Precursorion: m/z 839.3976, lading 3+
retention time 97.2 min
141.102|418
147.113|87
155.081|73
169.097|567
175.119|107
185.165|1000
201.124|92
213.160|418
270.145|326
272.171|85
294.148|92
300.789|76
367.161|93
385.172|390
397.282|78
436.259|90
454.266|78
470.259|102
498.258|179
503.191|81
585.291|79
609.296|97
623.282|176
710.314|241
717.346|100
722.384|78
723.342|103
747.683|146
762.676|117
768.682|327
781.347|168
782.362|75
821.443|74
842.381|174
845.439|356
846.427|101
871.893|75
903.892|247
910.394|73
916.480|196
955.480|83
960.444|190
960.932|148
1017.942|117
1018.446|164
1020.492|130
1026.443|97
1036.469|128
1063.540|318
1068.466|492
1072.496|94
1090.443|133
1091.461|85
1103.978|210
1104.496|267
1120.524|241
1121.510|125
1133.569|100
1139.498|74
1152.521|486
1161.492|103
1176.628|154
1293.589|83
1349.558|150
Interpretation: VIPATDLSEQISTAGTEASGTGNM[Oxidation]K with a sodium ion in place of a proton (+21.982 Da) (unlocalised)
Probability: 90%
Species: Rattus norvegicus
Annotation:
y1: 147.113
y2: 294.148
y6: 623.282
y7: 710.314
y8: 781.347
y11: 1090.443
y12: 1161.492
y14: 1349.558
y18^2+: 903.892
y19^2+: 960.444
y20^2+: 1017.942
y21^2+: 1068.466
y22^2+: 1103.978
y23^2+: 1152.521
y23^3+: 768.682
b2: 213.160
y11-CH4SO: 1026.443
y18-CH4SO^2+: 871.893
y21-CH4SO^2+: 1036.469
y23-CH4SO^2+: 1120.524
a2: 185.165
internal PAT: 270.145
internal PATD: 385.172
internal PATDL: 498.258
internal PATDLS: 585.291
y20^2+ isotope: 1018.446

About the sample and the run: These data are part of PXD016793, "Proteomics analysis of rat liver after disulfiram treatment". Species of origin: Rattus norvegicus. Experimental condition: strain: Sprague-Dawley; material: liver; treatment: disulfiram; dose: 100 mg/kg body weight; medium: standard diet; time: 12 weeks. Digestion was done with trypsin. Fragmentation by HCD; spectra measured on Q Exactive.